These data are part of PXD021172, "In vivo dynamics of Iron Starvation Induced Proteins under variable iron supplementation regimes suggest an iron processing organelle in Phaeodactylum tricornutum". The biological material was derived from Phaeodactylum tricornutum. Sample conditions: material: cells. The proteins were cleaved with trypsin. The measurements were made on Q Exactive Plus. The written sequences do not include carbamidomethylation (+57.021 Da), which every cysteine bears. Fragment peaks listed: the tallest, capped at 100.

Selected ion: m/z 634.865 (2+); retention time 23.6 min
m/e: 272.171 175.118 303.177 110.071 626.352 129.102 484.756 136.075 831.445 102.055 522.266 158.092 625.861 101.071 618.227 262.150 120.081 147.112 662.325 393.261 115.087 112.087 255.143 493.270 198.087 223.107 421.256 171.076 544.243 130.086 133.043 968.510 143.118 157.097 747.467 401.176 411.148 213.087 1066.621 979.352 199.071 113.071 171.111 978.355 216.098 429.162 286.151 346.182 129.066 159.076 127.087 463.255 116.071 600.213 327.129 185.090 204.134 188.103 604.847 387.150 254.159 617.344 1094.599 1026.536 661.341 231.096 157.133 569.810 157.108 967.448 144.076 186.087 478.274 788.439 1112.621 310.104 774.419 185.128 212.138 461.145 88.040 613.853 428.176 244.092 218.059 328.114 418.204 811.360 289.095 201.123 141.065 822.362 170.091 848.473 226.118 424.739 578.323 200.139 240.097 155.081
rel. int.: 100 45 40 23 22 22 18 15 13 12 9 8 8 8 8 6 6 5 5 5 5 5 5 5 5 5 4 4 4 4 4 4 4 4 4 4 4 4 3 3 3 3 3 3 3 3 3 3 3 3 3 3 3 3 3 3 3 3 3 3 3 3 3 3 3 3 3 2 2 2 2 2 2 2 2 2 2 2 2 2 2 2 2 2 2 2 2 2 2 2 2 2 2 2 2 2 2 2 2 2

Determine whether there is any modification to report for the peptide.
No, none.

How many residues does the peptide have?
A total of 11 residues.

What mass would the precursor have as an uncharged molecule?
1267.715 Da. Working: subtract the proton mass 1.00728 from the m/z, then multiply by 2.

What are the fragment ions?
  175.118 y1 +R
  522.266 y4 +PSY
  848.473 y7 +GLR
  424.739 y7²⁺
  493.270 y8²⁺ +H
  578.323 y10²⁺ +GL
  171.111 b2 +LG
  421.256 b4 +LH
  478.274 b5 +G
  747.467 b7 +LR
  1094.599 b10 +PSY
  157.108 y1-H2O
  158.092 y1-NH3
  661.341 y5-NH3
  774.419 y6-NH3
  831.445 y7-NH3
  968.510 y8-NH3
  484.756 y8-NH3²⁺
  569.810 y10-NH3²⁺
  143.118 a2
  393.261 a4
  1066.621 a10
  625.861 precursor-H2O²⁺
  626.352 precursor-NH3²⁺
  110.071 Imm-H
  112.087 Imm-R-NH3
  136.075 Imm-Y

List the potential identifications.
LGLHGLRPSYR [confident]

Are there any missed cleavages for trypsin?
No site was missed.

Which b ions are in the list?
b2, b4, b5, b7 and b10.

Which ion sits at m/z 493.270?
The ion observed at m/z 493.270 is y8²⁺. It represents the last 8 residues (HGLRPSYR), charge 2+.